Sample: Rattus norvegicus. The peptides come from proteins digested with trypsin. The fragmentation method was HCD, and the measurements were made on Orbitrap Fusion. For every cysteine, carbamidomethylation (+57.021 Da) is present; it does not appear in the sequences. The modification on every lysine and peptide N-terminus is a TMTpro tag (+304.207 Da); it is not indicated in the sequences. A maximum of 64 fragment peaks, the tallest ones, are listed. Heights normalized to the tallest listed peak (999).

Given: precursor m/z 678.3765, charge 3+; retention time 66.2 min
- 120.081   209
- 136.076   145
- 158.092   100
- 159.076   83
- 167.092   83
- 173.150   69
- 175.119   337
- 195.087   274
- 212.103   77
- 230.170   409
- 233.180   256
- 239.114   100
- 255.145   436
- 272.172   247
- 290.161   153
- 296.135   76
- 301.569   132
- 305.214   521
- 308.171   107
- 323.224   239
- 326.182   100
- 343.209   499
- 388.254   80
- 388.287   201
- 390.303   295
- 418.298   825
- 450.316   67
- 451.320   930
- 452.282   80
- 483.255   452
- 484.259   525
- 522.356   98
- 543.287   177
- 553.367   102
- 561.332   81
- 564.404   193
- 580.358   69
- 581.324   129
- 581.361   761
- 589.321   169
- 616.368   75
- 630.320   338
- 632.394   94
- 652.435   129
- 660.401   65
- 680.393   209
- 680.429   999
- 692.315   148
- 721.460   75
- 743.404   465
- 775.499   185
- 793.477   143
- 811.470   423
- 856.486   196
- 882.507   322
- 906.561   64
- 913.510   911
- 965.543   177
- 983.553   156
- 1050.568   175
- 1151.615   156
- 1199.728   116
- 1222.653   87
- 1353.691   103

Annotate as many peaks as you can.
175.12 (y1+ +R), 272.17 (y2+ +P), 343.21 (y3+ +A), 543.29 (y5+ +AE), 630.32 (y6+ +S), 743.40 (y7+ +L), 856.49 (y8+ +I), 913.51 (y9+ +G), 1050.57 (y10+ +H), 1151.62 (y11+ +T), 1222.65 (y12+ +A), 1353.69 (y13+ +M), 418.30 (b1+ +I), 581.36 (b2+ +Y), 680.43 (b3+ +V), 811.47 (b4+ +M), 882.51 (b5+ +A), 983.55 (b6+ +T), 589.32 (b8++ +HG), 158.09 (y1-NH3+), 255.15 (y2-NH3+), 326.18 (y3-NH3+), 965.54 (b6-H2O+), 390.30 (a1+), 553.37 (a2+), 652.44 (a3+), 159.08 (int. SA), 167.09 (int. HG-CO), 195.09 (int. HG), 239.11 (int. TH), 296.14 (int. THG), 308.17 (int. HGI), 136.08 (Imm-Y), 305.21 (intact tag)

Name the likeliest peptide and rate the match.
IYVMATHGILSAEAPR, 99%

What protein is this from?
Phosphoribosyl pyrophosphate synthase-associated protein 1 (Prpsap1, Q63468), residues 280 to 295.

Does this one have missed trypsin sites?
It has none.

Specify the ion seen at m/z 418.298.
At m/z 418.298 the ion is b1+, which denotes the first residue (I), charge 1+.